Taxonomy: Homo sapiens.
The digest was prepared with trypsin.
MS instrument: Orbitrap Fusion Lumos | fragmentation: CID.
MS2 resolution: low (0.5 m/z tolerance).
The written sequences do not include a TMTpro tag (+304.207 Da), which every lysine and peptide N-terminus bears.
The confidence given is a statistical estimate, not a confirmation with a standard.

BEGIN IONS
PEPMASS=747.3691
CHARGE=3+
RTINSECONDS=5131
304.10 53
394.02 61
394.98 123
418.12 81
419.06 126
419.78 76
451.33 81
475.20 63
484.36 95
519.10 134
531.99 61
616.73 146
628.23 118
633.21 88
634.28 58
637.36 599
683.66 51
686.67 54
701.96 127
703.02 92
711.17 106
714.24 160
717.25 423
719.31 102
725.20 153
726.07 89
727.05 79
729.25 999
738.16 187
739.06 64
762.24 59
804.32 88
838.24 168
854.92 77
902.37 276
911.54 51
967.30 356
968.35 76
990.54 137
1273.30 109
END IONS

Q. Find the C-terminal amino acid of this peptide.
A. R, arginine.

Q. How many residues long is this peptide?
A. Residue count: 17.

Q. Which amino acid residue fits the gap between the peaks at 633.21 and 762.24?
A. Observed difference: 129.03. Matching residue: glutamate (E). Residue mass: 129.04.

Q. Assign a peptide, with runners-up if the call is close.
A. M(ox)ESGIEPSVDLETLDER - secure, 99%

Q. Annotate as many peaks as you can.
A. 637.36 is y11(2+) | 967.30 is b6 | 902.37 is b14-H2O(2+) | 838.24 is b5 | 725.20 is b4 | 616.73 is b9-H2O(2+) | 701.96 is y12(2+) | 419.06 is y3 | 628.23 is y11-H2O(2+) | 484.36 is b6(2+) | 726.07 is b4+i | 633.21 is y5 | 804.32 is b12(2+) | 854.92 is b13(2+) | 968.35 is b6+i | 419.78 is b5(2+) | 762.24 is y6 | 304.10 is y2 | 683.66 is b10(2+) | 911.54 is b14(2+)

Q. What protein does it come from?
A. Glucose-induced degradation protein 8 homolog (GID8, Q9NWU2), residues 51 to 67.

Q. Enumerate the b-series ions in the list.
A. b4, b5, b6, b10, b12, b13 and b14.